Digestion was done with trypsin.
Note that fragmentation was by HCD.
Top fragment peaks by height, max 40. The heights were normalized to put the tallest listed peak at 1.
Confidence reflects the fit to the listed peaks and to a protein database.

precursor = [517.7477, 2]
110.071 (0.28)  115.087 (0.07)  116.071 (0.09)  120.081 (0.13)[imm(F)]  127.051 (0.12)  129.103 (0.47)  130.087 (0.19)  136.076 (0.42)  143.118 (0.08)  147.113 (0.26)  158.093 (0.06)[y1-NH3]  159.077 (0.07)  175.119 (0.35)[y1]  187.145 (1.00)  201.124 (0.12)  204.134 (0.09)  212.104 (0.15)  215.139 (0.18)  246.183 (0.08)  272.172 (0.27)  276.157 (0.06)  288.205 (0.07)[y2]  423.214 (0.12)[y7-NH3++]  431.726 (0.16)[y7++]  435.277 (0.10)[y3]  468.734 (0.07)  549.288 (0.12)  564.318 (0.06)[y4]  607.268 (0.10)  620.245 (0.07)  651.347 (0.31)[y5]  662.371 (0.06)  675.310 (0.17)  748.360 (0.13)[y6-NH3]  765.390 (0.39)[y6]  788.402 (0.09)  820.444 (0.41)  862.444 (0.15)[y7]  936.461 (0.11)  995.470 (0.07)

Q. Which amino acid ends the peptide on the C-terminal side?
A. That is arginine (R).

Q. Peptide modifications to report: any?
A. No reportable modification.

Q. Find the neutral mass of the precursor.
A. Computed: 1033.481 Da. Method: (m/z − 1.00728) × 2.

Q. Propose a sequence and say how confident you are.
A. GDPNSEFIR
Chance of being right: 0.99
Next best: nothing close

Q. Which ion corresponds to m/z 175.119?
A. m/z 175.119 is due to y1, that is, the last residue (R), charge 1+.

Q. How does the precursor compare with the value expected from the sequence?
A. Calculated m/z 517.7487 implies an error of -2.0 ppm.